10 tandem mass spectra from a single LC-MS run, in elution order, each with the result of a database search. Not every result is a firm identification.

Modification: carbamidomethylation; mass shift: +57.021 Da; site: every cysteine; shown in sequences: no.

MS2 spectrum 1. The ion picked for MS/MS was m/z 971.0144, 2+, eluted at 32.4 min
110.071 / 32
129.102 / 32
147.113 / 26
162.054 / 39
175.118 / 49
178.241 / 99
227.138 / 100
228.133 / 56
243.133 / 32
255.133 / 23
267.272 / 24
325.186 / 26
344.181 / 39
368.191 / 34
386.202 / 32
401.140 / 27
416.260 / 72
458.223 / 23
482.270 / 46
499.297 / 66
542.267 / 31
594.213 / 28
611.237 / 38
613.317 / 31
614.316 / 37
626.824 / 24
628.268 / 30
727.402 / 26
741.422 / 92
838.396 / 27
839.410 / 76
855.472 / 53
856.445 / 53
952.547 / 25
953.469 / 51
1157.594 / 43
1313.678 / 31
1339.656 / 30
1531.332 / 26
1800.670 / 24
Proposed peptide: LNASLEGVATKW(ox)LGSNHK
Match probability: 35%
Peak annotations:
147.11: y1
542.27: y5
1157.59: y10
1313.68: y12
228.13: b2
386.20: b4
499.30: b5
855.47: b9
129.10: y1-18
839.41: y7-18
368.19: b4-18
482.27: b5-17
110.07: imm H

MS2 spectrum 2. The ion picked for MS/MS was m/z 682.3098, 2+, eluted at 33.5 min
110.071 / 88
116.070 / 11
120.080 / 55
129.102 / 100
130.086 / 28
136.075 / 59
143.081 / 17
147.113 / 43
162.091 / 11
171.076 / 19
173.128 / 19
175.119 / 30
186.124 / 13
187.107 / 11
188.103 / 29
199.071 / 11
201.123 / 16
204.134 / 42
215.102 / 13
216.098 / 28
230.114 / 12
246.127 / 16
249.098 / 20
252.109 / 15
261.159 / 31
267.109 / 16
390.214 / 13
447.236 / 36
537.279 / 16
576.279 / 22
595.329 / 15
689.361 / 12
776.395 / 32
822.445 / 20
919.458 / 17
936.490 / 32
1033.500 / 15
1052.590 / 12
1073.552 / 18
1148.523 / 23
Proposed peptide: NTDNE(me)SLEGWGK
Match probability: 90%
Precursor error: -0.1 ppm
Peak annotations:
147.11: y1
204.13: y2
390.21: y3
447.24: y4
576.28: y5
689.36: y6
776.40: y7
919.46: y8
1033.50: y9
1148.52: y10
216.10: b2
129.10: y1-18
130.09: y1-17
186.12: y2-18
187.11: y2-17
199.07: b2-17
188.10: a2

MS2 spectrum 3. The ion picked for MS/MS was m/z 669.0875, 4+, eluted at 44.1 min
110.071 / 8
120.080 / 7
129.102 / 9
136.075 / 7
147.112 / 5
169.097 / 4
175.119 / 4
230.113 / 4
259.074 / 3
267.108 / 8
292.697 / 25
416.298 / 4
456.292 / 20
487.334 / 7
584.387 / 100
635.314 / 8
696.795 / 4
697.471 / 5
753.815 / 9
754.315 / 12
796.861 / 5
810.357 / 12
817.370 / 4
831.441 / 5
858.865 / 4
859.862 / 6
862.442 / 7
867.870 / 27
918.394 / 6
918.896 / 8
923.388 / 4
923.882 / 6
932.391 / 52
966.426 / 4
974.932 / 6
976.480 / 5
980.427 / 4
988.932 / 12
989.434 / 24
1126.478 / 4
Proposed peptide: HEQGW(diox)VDELHENLDELIPAIRK
Match probability: 80%
Peak annotations:
147.11: y1
416.30: y3
487.33: y4
584.39: y5
292.70: y5^2
697.47: y6
267.11: b2
1126.48: b9
696.80: b11^2
753.82: b12^2
810.36: b13^2
867.87: b14^2
932.39: b15^2
988.93: b16^2
129.10: y1-18
858.87: b14-18^2
923.39: b15-18^2
923.88: b15-17^2
980.43: b16-17^2
169.10: int PA
110.07: imm H
754.32: b12^2 iso1
989.43: b16^2 iso1

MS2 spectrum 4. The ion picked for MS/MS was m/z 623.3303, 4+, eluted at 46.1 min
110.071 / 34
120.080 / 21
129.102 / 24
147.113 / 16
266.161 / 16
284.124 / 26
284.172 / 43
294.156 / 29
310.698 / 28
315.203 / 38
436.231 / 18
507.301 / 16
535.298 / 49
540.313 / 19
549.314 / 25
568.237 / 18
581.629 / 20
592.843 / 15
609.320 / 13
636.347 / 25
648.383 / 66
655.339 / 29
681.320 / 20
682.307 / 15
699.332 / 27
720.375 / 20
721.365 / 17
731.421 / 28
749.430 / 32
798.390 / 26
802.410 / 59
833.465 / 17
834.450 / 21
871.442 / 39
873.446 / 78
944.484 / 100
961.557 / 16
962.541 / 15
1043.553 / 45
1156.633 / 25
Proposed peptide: VGHIGALTPADNSTLVAAFDE(me)LHK
Match probability: 85%
Precursor error: +0.3 ppm
Peak annotations:
147.11: y1
284.17: y2
540.31: y4
655.34: y5
802.41: y6
873.45: y7
944.48: y8
1043.55: y9
1156.63: y10
871.44: y16^2
294.16: b3
535.30: b6
648.38: b7
749.43: b8
721.37: y13-17^2
731.42: b8-18
129.10: a2
266.16: a3
507.30: a6
284.12: int PAD
110.07: imm H
120.08: imm F

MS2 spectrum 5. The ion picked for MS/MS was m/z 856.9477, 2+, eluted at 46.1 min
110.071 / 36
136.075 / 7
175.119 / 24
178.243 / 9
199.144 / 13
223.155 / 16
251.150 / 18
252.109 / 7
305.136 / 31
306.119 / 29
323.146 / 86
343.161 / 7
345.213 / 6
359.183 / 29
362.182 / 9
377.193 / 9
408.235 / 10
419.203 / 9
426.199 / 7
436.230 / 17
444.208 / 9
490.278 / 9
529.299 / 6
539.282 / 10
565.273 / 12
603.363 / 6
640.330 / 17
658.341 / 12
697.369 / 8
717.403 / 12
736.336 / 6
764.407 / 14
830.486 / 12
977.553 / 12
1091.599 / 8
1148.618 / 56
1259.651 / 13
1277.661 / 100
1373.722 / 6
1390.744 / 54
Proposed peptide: ANHLEGNFLNILW(ox)R
Match probability: 90%
Precursor error: +0.8 ppm
Peak annotations:
175.12: y1
377.19: y2
490.28: y3
603.36: y4
717.40: y5
830.49: y6
977.55: y7
1091.60: y8
1148.62: y9
1277.66: y10
1390.74: y11
764.41: y12^2
323.15: b3
436.23: b4
565.27: b5
736.34: b7
359.18: y2-18
1259.65: y10-18
1373.72: y11-17
305.14: b3-18
306.12: b3-17
419.20: b4-17
408.24: a4
223.16: int HL-28
251.15: int HL
252.11: int NH
110.07: imm H

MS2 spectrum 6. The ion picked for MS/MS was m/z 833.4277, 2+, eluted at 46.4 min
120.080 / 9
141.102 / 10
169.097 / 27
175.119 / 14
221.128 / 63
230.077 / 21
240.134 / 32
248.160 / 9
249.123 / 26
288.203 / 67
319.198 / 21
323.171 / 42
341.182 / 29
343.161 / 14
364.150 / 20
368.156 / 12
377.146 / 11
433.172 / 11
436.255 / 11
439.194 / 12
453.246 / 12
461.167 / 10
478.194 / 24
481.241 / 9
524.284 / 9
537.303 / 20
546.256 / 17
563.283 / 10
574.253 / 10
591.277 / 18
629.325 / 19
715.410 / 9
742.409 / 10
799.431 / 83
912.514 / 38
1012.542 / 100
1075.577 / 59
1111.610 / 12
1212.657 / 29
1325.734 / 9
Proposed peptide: TFDNIYIGIN(-nh3)GGVATK
Match probability: 70%
Peak annotations:
248.16: y2
319.20: y3
629.33: y7
742.41: y8
799.43: y9
912.51: y10
1075.58: y11
249.12: b2
364.15: b3
478.19: b4
591.28: b5
461.17: b4-17
574.25: b5-17
221.13: a2
563.28: a5
230.08: int DN
343.16: int DNI
377.15: int FDN
120.08: imm F

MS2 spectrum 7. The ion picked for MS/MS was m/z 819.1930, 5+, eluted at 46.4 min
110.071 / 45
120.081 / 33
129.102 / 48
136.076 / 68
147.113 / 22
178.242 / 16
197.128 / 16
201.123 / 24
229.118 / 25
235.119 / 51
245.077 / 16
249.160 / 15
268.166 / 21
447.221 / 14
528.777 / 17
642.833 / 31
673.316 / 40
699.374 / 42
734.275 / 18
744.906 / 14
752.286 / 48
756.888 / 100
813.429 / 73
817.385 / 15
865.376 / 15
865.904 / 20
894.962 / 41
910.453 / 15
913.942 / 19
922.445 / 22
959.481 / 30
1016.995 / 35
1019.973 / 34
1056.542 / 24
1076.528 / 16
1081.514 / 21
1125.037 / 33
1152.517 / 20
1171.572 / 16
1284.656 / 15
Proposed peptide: HPDTGEDLN(deam)GSHKLDLLSEDEYLDILDNRLPEGNEK
Match probability: 80%
Peak annotations:
147.11: y1
447.22: y4
673.32: y6
1056.54: y9
528.78: y9^2
1171.57: y10
1284.66: y11
642.83: y11^2
699.37: y12^2
756.89: y13^2
813.43: y14^2
894.96: y15^2
959.48: y16^2
1017.00: y17^2
1081.51: y18^2
1125.04: y19^2
1076.53: y28^3
235.12: b2
752.29: b7
865.38: b8
865.90: b16^2
922.45: b17^2
1152.52: b21^2
129.10: y1-18
734.28: b7-18
201.12: int LS
229.12: int DL
245.08: int ED
110.07: imm H
136.08: imm Y

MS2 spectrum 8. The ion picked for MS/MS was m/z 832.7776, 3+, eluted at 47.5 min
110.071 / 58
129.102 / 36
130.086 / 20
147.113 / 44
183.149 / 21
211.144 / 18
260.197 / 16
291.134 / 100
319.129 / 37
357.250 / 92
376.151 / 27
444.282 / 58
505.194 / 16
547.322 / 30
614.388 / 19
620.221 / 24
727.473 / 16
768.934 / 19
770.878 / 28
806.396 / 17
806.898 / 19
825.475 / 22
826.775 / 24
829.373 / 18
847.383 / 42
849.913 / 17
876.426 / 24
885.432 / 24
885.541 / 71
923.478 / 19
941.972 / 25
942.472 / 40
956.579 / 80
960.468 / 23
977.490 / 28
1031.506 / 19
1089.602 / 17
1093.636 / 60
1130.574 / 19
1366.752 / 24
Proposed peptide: (+26)-EYGEDKVIAVCIHASALAVSPLK
Match probability: 90%
Precursor error: +0.6 ppm
Peak annotations:
147.11: y1
260.20: y2
357.25: y3
444.28: y4
614.39: y6
727.47: y7
885.54: y9
956.58: y10
1093.64: y11
547.32: y11^2
1366.75: y13
768.93: y15^2
825.48: y16^2
1089.60: y21^2
319.13: b2
376.15: b3
505.19: b4
620.22: b5
847.38: b7
960.47: b8
1031.51: b9
1130.57: b10
770.88: b13^2
806.40: b14^2
849.91: b15^2
885.43: b16^2
941.97: b17^2
977.49: b18^2
129.10: y1-18
130.09: y1-17
829.37: b7-18
876.43: b16-18^2
291.13: a2
826.78: parent-18^3
183.15: int PL-28
211.14: int PL
110.07: imm H
806.90: b14^2 iso1
942.47: b17^2 iso1

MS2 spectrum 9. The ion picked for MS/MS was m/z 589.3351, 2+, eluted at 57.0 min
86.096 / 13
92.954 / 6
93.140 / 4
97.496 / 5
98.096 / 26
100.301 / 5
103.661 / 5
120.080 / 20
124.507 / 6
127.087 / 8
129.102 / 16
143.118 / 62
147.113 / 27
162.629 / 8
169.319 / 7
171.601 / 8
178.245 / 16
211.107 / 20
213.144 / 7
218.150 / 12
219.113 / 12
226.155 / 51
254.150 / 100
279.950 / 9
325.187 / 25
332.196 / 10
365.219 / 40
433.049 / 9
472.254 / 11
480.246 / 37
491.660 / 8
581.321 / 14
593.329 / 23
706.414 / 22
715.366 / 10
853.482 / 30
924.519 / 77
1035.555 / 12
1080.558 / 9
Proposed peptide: (+26)-VQAFLLDFAK
Match probability: 90%
Precursor error: +1.1 ppm
Peak annotations:
147.11: y1
218.15: y2
365.22: y3
480.25: y4
593.33: y5
706.41: y6
853.48: y7
924.52: y8
254.15: b2
325.19: b3
472.25: b4
129.10: y1-18
1035.56: y9-17
98.10: a1
226.16: a2
219.11: int AF
332.20: int AFL
86.10: imm L/I
120.08: imm F

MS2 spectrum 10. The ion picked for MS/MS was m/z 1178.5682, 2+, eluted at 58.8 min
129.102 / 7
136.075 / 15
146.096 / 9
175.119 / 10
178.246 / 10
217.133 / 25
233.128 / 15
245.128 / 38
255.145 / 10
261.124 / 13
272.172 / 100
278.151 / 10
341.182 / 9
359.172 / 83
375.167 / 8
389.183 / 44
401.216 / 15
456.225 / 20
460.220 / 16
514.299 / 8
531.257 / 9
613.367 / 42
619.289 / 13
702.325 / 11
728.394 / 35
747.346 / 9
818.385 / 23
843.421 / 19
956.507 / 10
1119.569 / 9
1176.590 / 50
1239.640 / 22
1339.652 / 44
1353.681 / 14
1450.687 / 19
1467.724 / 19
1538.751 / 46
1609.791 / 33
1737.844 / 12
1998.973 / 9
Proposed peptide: (+26)-FANPYQAAQYGYIDDVIEPR
Match probability: 90%
Precursor error: +2.0 ppm
Peak annotations:
175.12: y1
272.17: y2
401.22: y3
514.30: y4
613.37: y5
728.39: y6
843.42: y7
956.51: y8
1119.57: y9
1176.59: y10
1339.65: y11
1467.72: y12
1538.75: y13
1609.79: y14
1737.84: y15
245.13: b2
359.17: b3
456.23: b4
619.29: b5
747.35: b6
818.39: b7
255.15: y2-17
1450.69: y12-17
146.10: a1
217.13: a2
233.13: int PY-28
261.12: int PY
375.17: int NPY
389.18: int PYQ
460.22: int PYQA
531.26: int PYQAA
136.08: imm Y

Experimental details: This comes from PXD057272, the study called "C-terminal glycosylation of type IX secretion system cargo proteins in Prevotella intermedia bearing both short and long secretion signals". The analysed material came from Prevotella intermedia ATCC 25611 = DSM 20706. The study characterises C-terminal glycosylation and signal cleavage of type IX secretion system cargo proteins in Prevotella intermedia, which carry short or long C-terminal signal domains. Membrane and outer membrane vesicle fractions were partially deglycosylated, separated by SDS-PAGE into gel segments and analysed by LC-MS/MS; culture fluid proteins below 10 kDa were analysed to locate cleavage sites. Sample conditions: strain: ATCC 25611; medium: brain-heart infusion and tryptic soy broth with hemin, vitamin K and cysteine; time: 24 h growth. Proteins were proteolysed with trypsin. The spectra were recorded on Orbitrap Fusion Lumos.